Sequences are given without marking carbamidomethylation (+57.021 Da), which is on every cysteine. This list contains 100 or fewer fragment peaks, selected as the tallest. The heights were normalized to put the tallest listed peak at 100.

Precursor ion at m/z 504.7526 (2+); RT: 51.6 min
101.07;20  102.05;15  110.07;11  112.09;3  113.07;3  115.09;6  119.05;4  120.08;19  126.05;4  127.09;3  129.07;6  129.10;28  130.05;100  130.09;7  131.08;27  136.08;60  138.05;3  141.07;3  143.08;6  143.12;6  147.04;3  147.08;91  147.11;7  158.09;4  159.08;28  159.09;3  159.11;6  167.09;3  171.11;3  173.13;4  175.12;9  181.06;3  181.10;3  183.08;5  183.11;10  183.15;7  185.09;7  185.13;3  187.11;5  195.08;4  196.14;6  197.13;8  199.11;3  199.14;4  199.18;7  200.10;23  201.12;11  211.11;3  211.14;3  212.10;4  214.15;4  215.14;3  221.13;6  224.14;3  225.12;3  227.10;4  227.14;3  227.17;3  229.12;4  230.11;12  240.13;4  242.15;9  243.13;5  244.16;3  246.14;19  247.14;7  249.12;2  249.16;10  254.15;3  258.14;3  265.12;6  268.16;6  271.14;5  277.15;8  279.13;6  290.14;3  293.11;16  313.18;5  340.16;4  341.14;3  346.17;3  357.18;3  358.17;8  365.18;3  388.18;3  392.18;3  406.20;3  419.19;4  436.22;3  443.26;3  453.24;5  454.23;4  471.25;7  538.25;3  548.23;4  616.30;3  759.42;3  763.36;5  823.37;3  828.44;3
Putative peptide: SAAQLYEVQ
How sure: 0.99
Also possible: -
Mods: none; Theoretical neutral mass: 1007.4924 Da; Explained intensity: 64%; Backbone bonds with an ion: 6 of 8; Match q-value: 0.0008; From protein: L-lactate dehydrogenase (Bma-ldh-1, A0A0I9N7Y1); Protein's organism: Brugia malayi; Neutral mass: 1007.491 Da; Order taken from the database: S1-A2, Y6-E7
Peak identities:
101.07 immonium Q
102.05 immonium E
115.09 int(AA-28)
129.07 y1-18
130.05 y1-17
131.08 a2
136.08 immonium Y
141.07 b2-18
143.08 int(AA)
147.08 y1
159.08 b2
200.10 int(AQ)
212.10 b3-18
214.15 int(QL-28)
229.12 y2-17
230.11 b3
242.15 int(QL)
246.14 y2
249.16 int(LY-28)
265.12 int(YE-28)
271.14 int(AAQ)
277.15 int(LY)
293.11 int(YE)
313.18 int(AQL)
340.16 b4-18
341.14 b4-17
357.18 y3-18
358.17 b4
388.18 int(LYE-18)
392.18 int(YEV)
406.20 int(LYE)
443.26 a5
453.24 b5-18
454.23 b5-17
471.25 b5
538.25 y4
616.30 b6-18
763.36 b7

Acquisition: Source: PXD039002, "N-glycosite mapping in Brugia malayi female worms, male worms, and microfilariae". The sample derives from Brugia malayi. The sample: material: microfilariae; time: microfilariae; treatment: PNGase F deglycosylation in 18O water; extract: total tryptic peptides (no enrichment). The digestion used trypsin. The mass spectrometer used was Q Exactive, with HCD as the fragmentation method.